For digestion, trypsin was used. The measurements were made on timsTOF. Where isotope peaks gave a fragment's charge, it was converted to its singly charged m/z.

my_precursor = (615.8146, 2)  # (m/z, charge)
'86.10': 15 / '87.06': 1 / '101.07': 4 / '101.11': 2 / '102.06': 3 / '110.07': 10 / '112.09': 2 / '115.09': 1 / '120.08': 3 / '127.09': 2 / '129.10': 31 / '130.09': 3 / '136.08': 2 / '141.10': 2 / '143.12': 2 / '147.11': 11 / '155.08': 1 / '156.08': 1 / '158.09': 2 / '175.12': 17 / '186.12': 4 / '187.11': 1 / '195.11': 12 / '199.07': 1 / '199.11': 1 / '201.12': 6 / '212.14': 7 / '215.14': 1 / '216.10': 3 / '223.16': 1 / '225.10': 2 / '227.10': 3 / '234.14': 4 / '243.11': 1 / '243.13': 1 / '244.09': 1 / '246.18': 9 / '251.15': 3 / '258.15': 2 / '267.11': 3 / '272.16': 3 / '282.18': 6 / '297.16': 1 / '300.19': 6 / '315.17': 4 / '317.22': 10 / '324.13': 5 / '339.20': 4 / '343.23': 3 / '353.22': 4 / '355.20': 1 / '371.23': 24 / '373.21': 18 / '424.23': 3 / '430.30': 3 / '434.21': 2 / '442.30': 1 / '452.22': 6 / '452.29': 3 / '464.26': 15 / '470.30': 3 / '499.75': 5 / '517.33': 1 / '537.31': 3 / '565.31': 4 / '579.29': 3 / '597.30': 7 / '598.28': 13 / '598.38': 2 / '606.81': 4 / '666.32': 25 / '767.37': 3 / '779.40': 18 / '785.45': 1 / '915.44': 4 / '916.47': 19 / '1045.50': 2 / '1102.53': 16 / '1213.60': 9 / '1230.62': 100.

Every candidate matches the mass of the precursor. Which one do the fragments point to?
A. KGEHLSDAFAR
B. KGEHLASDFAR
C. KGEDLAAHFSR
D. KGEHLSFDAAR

Choice A (KGEHLSDAFAR). b and y ions matched in the spectrum: 13 for A, 10 for B, 6 for C and 11 for D.

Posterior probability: 99%
Peak identities:
1230.62	parent
666.32	y6
916.47	y8
779.40	y7
175.12	y1
1102.53	y10
86.10	L/I immonium
464.26	y4
110.07	H immonium
452.22	b4
324.13	int. GEH
186.12	b2
606.81	parent-H2O 2+
565.31	b5
315.17	b3
767.37	b7
579.29	y5
537.31	a5
102.06	E immonium
120.08	F immonium
424.23	a4
101.11	a1
1045.50	y9
158.09	y1-NH3
112.09	R-NH3 immonium
434.21	b4-H2O
297.16	b3-H2O